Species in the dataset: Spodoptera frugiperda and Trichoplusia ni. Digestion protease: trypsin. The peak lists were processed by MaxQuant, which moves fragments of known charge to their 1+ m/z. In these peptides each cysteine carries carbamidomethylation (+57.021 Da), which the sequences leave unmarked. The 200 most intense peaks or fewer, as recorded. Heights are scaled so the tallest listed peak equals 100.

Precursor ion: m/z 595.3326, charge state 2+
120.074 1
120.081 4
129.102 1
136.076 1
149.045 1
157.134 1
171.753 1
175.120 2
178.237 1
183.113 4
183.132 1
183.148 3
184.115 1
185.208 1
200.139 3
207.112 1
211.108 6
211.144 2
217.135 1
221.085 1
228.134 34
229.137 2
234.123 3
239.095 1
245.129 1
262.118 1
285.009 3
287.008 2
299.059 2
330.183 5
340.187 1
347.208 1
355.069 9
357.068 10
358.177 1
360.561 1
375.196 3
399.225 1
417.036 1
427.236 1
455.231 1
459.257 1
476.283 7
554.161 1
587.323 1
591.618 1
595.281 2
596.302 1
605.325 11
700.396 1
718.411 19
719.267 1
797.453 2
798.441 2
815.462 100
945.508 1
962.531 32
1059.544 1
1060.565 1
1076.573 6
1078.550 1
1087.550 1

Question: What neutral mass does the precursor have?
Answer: 1188.651 Da, from (m/z − 1.00728) × 2.

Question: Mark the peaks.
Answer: Imm-F at 120.081, y1 at 175.120, internal-PL-CO at 183.148, a2 at 200.139, b2-NH3 at 211.108, internal-PL at 211.144, internal-FP-CO at 217.135, b2 at 228.134, b2 13C at 229.137, internal-NF-CO at 234.123, internal-FP at 245.129, internal-NF at 262.118, internal-PLE at 340.187, a3 at 347.208, b3-NH3 at 358.177, y7-H2O^2 at 399.225, b4-NH3 at 455.231, y4-NH3 at 459.257, y4 at 476.283, y5 at 605.325, y6-H2O at 700.396, y6 at 718.411, y7-H2O at 797.453, y7-NH3 at 798.441, y7 at 815.462, y8-NH3 at 945.508, y8 at 962.531, y9-NH3 at 1059.544, y9 at 1076.573

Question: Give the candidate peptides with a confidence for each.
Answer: LNFPLETSLR, probability 0.99

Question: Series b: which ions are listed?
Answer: b2.

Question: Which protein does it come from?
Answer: Decapping nuclease (LOC113493555, A0A7E5VGF6, Trichoplusia ni), residues 80 to 89.

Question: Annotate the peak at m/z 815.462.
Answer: The annotation at m/z 815.462 is y7, which stands for the last 7 residues (PLETSLR), charge 1+.